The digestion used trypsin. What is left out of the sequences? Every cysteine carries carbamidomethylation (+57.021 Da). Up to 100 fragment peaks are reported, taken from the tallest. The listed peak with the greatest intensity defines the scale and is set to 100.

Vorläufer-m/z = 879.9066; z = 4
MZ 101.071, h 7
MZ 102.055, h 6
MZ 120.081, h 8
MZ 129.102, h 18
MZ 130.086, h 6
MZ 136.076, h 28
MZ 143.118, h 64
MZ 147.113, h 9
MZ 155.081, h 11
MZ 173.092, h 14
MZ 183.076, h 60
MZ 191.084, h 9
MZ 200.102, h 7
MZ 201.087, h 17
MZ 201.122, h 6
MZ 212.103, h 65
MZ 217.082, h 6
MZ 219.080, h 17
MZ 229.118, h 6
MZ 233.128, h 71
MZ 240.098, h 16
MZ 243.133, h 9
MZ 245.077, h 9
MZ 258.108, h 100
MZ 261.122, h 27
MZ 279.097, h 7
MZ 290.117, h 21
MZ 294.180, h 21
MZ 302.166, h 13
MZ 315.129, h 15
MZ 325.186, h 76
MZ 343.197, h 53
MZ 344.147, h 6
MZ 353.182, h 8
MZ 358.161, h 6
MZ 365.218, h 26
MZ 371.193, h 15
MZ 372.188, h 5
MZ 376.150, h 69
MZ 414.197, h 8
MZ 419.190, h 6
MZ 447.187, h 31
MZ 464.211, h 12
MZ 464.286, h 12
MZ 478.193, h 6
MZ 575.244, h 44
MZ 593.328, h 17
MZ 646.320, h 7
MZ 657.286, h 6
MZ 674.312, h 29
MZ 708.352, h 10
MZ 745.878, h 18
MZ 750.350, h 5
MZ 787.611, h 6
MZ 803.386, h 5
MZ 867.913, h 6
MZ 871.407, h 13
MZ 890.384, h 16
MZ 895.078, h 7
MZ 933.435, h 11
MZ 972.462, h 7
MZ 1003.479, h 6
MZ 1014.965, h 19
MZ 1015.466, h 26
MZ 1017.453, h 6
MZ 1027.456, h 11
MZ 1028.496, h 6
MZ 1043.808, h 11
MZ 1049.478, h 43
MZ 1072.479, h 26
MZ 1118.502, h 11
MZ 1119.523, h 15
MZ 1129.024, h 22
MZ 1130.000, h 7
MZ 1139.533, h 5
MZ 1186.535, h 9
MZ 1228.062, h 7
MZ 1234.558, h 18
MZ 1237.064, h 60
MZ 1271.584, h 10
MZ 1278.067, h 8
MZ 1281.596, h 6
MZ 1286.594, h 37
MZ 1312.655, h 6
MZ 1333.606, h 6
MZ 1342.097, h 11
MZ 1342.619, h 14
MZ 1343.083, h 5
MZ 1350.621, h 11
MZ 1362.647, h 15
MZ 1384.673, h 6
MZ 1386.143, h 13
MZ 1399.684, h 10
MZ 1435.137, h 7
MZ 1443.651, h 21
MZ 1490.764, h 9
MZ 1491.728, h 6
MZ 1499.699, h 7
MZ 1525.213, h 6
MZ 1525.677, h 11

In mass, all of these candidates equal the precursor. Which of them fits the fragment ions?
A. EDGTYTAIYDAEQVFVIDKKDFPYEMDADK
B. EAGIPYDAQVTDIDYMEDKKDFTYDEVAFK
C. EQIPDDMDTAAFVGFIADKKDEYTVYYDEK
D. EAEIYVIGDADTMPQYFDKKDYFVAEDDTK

Pick B, EAGIPYDAQVTDIDYMEDKKDFTYDEVAFK.

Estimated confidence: 0.99
Identified fragments: 101.071 (immonium Q), 102.055 (a1), 120.081 (immonium F), 129.102 (y1-H2O), 130.086 (y1-NH3), 136.076 (immonium Y), 147.113 (y1), 173.092 (a2), 183.076 (b2-H2O), 200.102 (int. AQ), 201.087 (b2), 201.122 (int. VT), 217.082 (int. TD), 229.118 (int. DI), 233.128 (int. PY-CO), 240.098 (b3-H2O), 245.077 (int. ED), 258.108 (b3), 261.122 (int. PY), 279.097 (int. YD), 294.180 (y2), 315.129 (int. DAQ), 343.197 (a4), 344.147 (int. DID), 353.182 (b4-H2O), 365.218 (y3), 371.193 (b4), 376.150 (int. PYD), 414.197 (int. DAQV), 447.187 (int. PYDA), 464.286 (y4), 478.193 (int. YDAQ), 575.244 (int. PYDAQ), 593.328 (y5), 674.312 (int. PYDAQV), 708.352 (y6), 745.878 (y12++), 803.386 (y13++), 867.913 (y14++), 933.435 (y15++), 972.462 (y8), 1014.965 (y16++), 1015.466 (y16++ M+1), 1049.478 (y26+++), 1072.479 (y17++), 1119.523 (y9), 1129.024 (y18++), 1186.535 (y19++), 1228.062 (y20-H2O++), 1234.558 (y10), 1237.064 (y20++), 1278.067 (y21-NH3++), 1286.594 (y21++), 1342.097 (y22-NH3++), 1350.621 (y22++), 1362.647 (y11), 1386.143 (y23++), 1435.137 (y24-NH3++), 1443.651 (y24++), 1490.764 (y12)
Apparently also in the isolation window: SMAASGNLGHTPFLDEL [z=2] - 219.080 (b2), 290.117 (b3), 1027.456 (b11), 1028.496 (y9), 1271.584 (b13), 1312.655 (y12), 1384.673 (b14), 1399.684 (y13), 1499.699 (b15)